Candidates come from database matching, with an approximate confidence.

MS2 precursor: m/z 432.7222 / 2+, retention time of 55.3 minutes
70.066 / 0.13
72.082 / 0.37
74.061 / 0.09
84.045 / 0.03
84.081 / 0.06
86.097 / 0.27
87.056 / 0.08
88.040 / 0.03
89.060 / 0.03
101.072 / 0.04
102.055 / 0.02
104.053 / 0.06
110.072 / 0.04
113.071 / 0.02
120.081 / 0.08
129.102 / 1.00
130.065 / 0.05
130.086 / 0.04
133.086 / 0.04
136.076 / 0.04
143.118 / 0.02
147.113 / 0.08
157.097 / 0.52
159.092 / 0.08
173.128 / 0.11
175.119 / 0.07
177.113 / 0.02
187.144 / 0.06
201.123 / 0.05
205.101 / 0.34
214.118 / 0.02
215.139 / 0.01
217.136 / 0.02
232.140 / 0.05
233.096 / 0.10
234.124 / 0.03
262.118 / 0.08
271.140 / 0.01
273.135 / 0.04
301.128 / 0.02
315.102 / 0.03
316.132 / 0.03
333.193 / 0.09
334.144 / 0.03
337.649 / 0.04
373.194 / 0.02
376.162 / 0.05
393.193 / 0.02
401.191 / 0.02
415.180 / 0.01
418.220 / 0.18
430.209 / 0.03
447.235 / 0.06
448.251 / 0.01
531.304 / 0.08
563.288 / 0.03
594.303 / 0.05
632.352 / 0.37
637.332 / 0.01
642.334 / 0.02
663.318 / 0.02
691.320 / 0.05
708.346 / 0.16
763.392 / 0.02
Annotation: 74.061: a1 | 86.097: imm(L/I) | 104.053: imm(M) | 159.092: imm(W) | 175.119: y1 | 205.101: a2 | 232.140: y2 | 233.096: b2 | 316.132: b3-H2O | 334.144: b3 | 373.194: y6-H2O^2 | 401.191: y3-NH3 | 418.220: y3 | 531.304: y4 | 632.352: y5 | 763.392: y6
Match: TMTIWGR
Chance of being right: 0.99
Other contenders: none found
PTMs: none
Theoretical neutral mass: 863.4324 Da
Share of listed intensity explained: 32%
Bonds covered: 6 of 6
Measured neutral mass: 863.430 Da
Residues the ladder does not order: none

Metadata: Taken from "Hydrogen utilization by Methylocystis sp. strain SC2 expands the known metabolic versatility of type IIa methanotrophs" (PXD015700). The sample was prepared from Methylocystis hydrogenophila. Proteins were subjected to digestion with trypsin. Spectra were acquired on Q Exactive.